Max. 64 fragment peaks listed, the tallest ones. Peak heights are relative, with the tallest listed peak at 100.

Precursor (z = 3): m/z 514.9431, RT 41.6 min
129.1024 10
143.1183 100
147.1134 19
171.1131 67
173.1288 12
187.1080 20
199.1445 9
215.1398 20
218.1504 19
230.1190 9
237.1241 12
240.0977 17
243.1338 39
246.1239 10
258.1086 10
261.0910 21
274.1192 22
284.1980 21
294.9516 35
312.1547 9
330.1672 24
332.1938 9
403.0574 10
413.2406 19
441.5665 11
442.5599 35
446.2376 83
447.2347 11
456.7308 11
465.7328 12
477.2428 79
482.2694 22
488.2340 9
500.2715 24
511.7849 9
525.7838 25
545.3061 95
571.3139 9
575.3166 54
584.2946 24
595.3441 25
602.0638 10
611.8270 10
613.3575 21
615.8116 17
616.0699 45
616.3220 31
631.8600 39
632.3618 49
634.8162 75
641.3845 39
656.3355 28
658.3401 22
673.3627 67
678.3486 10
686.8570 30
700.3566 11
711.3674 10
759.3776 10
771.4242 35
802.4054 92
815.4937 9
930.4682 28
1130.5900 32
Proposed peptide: AVIESLQEQVNNAK
Estimated confidence: firm
Modifications: none
Chemical formula: C65H111N19O24
Calculated mass: 1541.8049 Da
Matched intensity: 52%
Bonds covered: 12 of 13
From protein: Probable G-protein coupled receptor 156 (GPR156, Q8NFN8)
Residues: 367-380
Taxon: Homo sapiens
Observed mass: 1541.807 Da
Interpreted peaks: {"129.1024": "y1-H2O", "143.1183": "a2", "147.1134": "y1", "171.1131": "b2", "215.1398": "internal-IE-CO", "218.1504": "y2", "240.0977": "internal-QE-H2O", "243.1338": "internal-IE", "258.1086": "internal-QE", "284.1980": "b3", "312.1547": "internal-IES-H2O", "330.1672": "internal-IES", "332.1938": "y3", "413.2406": "b4", "446.2376": "y4", "456.7308": "y8-H2O²⁺", "465.7328": "y8²⁺", "500.2715": "b5", "545.3061": "y5", "595.3441": "b6-H2O", "613.3575": "b6", "656.3355": "y6-NH3", "673.3627": "y6", "678.3486": "y12-NH3²⁺", "686.8570": "y12²⁺", "802.4054": "y7", "930.4682": "y8", "1130.5900": "y10"}

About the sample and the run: The biological source of the sample is Homo sapiens. Peptides were fragmented with HCD.